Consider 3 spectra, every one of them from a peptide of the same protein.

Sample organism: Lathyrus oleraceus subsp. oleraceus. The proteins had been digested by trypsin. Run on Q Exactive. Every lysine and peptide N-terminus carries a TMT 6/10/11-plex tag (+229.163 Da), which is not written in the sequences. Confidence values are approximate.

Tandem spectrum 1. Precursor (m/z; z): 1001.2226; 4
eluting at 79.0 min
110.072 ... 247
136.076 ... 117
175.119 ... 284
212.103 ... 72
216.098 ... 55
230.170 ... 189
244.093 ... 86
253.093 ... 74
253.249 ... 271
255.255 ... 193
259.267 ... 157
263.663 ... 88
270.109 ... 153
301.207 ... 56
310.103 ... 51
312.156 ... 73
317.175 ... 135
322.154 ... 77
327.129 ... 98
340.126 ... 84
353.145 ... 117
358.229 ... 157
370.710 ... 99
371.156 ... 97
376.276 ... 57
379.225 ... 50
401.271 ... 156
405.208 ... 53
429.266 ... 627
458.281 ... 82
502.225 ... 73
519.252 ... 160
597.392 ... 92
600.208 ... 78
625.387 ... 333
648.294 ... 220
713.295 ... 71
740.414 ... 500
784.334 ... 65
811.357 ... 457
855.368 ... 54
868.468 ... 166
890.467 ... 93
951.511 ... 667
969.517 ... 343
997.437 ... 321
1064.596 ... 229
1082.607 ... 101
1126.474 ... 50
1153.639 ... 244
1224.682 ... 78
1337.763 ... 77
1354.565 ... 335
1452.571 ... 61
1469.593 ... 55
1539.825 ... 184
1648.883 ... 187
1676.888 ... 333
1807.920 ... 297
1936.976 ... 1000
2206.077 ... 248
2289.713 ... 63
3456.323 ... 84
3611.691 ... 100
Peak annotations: 175.119: y1; 405.208: y3; 519.252: y4; 648.294: y5; 811.357: y6; 997.437: y7; 1126.474: y8; 1354.565: y11; 1469.593: y12; 301.207: b1; 358.229: b2; 429.266: b3; 625.387: b5; 740.414: b6; 868.468: b7; 969.517: b8; 1082.607: b9; 1153.639: b10; 1224.682: b11; 1337.763: b12; 1539.825: b14; 1676.888: b15; 1807.920: b16; 1936.976: b17; 2206.077: b20; 502.225: y4-NH3; 1452.571: y12-NH3; 951.511: b8-H2O; 1064.596: b9-H2O; 401.271: a3; 597.392: a5; 1648.883: a15; 216.098: internal NT; 244.093: internal DQ; 253.093: internal DH; 270.109: internal PGD; 312.156: internal PVD; 340.126: internal SDH; 371.156: internal PGDT; 110.072: H immonium; 136.076: Y immonium; 230.170: cleaved tag
Top candidate: AGAPVDQTIAALSDHMEPGDTIIDGGNEWYENTER 99%

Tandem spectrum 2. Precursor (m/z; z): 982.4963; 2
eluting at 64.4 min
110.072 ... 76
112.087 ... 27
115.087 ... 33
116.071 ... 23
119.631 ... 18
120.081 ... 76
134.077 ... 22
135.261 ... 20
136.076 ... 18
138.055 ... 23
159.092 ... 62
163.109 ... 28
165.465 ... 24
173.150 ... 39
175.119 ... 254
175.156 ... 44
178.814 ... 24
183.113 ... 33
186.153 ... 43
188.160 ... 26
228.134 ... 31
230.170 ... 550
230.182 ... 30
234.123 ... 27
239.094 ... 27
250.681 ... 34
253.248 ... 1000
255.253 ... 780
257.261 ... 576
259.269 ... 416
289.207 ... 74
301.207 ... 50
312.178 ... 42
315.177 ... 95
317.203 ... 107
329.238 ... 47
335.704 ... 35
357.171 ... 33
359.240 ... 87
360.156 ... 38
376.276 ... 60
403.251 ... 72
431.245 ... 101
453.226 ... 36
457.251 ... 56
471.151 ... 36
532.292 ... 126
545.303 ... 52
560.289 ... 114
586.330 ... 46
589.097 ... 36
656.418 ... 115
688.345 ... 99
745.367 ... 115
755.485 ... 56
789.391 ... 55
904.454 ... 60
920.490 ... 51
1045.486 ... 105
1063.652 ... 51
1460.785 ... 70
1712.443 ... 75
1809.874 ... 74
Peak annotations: 175.119: y1; 359.240: y3; 545.303: y5; 317.203: b1; 431.245: b2; 560.289: b3; 688.345: b4; 745.367: b5; 1045.486: b7; 789.391: y7-NH3; 289.207: a1; 403.251: a2; 532.292: a3; 112.087: R-NH3 immonium; 120.081: F immonium; 159.092: W immonium; 230.170: cleaved tag
Top candidate: SNEQGWNLNFGELAR 99%

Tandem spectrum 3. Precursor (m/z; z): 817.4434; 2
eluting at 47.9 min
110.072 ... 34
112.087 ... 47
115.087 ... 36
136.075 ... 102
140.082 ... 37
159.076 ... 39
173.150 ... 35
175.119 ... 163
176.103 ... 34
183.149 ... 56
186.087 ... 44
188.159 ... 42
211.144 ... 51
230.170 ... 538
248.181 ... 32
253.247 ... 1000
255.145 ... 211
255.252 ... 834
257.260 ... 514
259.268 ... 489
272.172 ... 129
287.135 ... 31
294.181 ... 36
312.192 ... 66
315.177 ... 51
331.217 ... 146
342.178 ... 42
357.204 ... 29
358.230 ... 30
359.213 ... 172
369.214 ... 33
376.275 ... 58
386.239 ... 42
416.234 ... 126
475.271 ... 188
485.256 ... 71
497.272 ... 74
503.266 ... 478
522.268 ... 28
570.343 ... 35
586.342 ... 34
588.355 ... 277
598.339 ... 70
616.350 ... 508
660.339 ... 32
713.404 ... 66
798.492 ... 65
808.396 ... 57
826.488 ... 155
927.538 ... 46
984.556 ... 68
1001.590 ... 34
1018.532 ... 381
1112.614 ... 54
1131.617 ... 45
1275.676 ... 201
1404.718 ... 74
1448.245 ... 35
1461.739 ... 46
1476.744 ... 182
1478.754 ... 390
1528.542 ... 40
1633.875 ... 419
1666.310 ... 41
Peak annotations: 175.119: y1; 272.172: y2; 522.268: y4; 808.396: y7; 1018.532: y9; 1131.617: y10; 359.213: b1; 416.234: b2; 503.266: b3; 616.350: b4; 713.404: b5; 826.488: b6; 927.538: b7; 984.556: b8; 1112.614: b9; 1275.676: b10; 255.145: y2-NH3; 342.178: y3-NH3; 485.256: b3-H2O; 598.339: b4-H2O; 331.217: a1; 475.271: a3; 588.355: a4; 798.492: a6; 1633.875: precursor; 287.135: internal TGQ; 294.181: internal PLT-H2O; 312.192: internal PLT; 369.214: internal PLTG; 497.272: internal PLTGQ; 660.339: internal PLTGQY; 112.087: R-NH3 immonium; 136.075: Y immonium; 230.170: cleaved tag
Top candidate: EGSLPLTGQYSPR 99%

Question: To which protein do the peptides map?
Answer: 6-phosphogluconate dehydrogenase, decarboxylating (KIW84_070766, A0A9D4VGJ8, Pisum sativum).

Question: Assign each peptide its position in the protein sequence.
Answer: EGSLPLTGQYSPR (52-64), AGAPVDQTIAALSDHMEPGDTIIDGGNEWYENTER (82-116), SNEQGWNLNFGELAR (357-371).

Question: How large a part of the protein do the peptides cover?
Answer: A total of 63 of 492 residues (13%).